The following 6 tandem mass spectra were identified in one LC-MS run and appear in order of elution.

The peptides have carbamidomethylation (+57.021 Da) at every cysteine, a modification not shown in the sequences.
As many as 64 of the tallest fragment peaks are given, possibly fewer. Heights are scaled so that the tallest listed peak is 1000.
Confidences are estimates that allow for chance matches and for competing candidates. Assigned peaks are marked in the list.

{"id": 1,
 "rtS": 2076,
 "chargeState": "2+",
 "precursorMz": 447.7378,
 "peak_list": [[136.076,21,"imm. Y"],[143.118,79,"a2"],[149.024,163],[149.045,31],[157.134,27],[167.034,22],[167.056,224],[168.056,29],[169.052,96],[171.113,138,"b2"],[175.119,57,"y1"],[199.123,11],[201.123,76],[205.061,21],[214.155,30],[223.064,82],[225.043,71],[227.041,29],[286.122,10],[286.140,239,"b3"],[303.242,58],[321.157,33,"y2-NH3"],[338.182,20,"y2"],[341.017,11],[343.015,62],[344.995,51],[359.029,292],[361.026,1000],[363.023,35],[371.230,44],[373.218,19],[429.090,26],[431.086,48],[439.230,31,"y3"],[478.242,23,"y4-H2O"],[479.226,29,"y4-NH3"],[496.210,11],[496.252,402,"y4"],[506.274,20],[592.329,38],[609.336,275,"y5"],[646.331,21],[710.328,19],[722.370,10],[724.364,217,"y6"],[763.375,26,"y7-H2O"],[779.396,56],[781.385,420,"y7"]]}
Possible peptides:
1) LGDIGTYR (confident)
PTMs: none; Molecular formula: C39H63N11O13; Theoretical neutral mass: 893.4607 Da; Bond coverage: 7 of 7

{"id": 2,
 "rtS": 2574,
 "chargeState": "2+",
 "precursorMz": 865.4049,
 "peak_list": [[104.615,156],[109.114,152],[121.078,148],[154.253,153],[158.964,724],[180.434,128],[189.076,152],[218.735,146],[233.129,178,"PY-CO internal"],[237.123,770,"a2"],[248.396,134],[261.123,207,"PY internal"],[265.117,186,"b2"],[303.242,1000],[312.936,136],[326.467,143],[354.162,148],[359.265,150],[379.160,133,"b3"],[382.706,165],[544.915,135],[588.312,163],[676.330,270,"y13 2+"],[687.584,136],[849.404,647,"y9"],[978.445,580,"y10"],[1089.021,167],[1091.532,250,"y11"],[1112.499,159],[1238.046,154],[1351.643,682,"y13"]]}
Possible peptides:
1) TYNPYLESGDSGALSR (probable)
PTMs: none; Molecular formula: C74H112N20O28; Theoretical neutral mass: 1728.7955 Da; Bond coverage: 5 of 15

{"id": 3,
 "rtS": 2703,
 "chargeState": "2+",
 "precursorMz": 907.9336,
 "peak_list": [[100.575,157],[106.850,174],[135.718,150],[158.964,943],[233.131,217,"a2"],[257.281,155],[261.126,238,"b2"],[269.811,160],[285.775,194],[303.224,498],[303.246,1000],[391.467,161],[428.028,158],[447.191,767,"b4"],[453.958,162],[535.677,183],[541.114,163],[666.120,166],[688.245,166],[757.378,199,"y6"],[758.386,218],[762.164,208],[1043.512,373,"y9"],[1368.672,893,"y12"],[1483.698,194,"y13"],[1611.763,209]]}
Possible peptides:
1) M[Oxidation]LADPDIATNPDELQR (probable)
PTMs: oxidation on M1; Molecular formula: C75H123N21O29S; Theoretical neutral mass: 1813.8516 Da; Bond coverage: 5 of 15

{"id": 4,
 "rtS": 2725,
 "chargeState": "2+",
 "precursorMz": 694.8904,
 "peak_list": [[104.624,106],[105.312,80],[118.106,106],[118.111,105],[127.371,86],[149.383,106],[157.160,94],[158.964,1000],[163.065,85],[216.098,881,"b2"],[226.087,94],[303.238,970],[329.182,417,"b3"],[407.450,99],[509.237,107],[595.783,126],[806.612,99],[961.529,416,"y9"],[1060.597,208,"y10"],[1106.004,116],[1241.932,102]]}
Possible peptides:
1) SQLVSQSLQSLAK (probable)
PTMs: none; Molecular formula: C59H105N17O21; Theoretical neutral mass: 1387.7671 Da; Bond coverage: 3 of 12

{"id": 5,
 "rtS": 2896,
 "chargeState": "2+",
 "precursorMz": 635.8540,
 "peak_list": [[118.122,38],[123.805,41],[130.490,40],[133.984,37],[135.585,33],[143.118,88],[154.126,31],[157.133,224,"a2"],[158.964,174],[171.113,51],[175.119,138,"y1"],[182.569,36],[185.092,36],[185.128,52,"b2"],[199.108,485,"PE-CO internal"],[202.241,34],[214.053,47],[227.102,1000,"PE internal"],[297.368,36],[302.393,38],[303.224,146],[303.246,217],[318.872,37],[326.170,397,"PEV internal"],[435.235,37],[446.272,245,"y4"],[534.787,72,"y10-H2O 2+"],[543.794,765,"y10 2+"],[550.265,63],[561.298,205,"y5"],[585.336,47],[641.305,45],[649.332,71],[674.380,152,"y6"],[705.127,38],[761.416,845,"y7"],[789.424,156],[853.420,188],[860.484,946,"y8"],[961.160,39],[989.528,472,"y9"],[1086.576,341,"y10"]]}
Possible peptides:
1) LAPEVSIDSIAR (confident)
PTMs: none; Molecular formula: C55H95N15O19; Theoretical neutral mass: 1269.6929 Da; Bond coverage: 8 of 11

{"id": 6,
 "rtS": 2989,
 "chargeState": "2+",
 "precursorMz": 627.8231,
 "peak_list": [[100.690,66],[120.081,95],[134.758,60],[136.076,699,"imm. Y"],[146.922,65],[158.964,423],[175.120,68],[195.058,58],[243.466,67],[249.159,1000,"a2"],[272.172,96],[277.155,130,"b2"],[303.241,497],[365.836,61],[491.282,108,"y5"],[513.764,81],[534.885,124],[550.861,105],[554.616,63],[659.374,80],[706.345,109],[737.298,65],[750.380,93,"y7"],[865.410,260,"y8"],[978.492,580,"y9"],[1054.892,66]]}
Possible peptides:
1) YILDCVGSLSK (probable)
PTMs: only the fixed ones; Molecular formula: C55H91N13O18S; Theoretical neutral mass: 1253.6326 Da; Bond coverage: 4 of 10

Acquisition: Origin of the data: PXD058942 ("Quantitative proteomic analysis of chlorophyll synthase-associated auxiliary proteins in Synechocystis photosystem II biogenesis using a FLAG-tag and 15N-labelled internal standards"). The origin of the sample is Synechocystis sp. PCC 6803. The sample: strain: FLAG-ChlG/ΔchlG/ΔhliC; genotype: FLAG-tagged ChlG, chlG deletion, hliC knockout; material: thylakoid membranes; treatment: high light (300 µmol photons m-2 s-1); time: 2 h high light; medium: BG11; extract: anti-FLAG pulldown of FLAG-ChlG complexes. Enzyme: trypsin. The measurements were made on Q Exactive HF.